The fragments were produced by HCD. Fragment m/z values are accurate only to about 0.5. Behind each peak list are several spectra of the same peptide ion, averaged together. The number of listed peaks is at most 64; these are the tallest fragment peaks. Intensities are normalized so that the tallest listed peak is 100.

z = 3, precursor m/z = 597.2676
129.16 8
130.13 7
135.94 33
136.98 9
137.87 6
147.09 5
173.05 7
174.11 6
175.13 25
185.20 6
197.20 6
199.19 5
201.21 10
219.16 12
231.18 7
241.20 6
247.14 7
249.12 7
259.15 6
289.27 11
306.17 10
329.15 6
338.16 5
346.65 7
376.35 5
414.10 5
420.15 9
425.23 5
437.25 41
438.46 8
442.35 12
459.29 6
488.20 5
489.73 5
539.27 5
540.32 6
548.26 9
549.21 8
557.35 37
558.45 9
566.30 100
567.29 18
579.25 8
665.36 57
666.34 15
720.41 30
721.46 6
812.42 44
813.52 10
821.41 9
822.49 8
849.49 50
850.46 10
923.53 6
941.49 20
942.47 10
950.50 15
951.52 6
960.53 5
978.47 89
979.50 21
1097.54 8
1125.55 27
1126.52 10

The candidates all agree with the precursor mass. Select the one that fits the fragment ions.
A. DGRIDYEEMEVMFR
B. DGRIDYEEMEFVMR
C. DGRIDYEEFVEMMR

Best fit: C
Tally of matched b and y ions: 12 for A, 13 for B and 18 for C.

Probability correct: 0.99
What each peak is: 135.94 Imm-Y, 173.05 b2+, 175.13 y1+, 219.16 y3++, 289.27 y2-NH3+, 306.17 y2+, 329.15 b3+, 420.15 y3-NH3+, 437.25 y3+, 442.35 b4+, 489.73 b8++, 539.27 b5-H2O+, 540.32 b5-NH3+, 548.26 y4-H2O+, 557.35 b5+, 558.45 b5+ M+1, 566.30 y4+, 567.29 y4+ M+1, 665.36 y5+, 666.34 y5+ M+1, 720.41 b6+, 721.46 b6+ M+1, 812.42 y6+, 813.52 y6+ M+1, 849.49 b7+, 850.46 b7+ M+1, 923.53 y7-H2O+, 941.49 y7+, 942.47 y7+ M+1, 960.53 b8-H2O+, 978.47 b8+, 979.50 b8+ M+1, 1125.55 b9+, 1126.52 b9+ M+1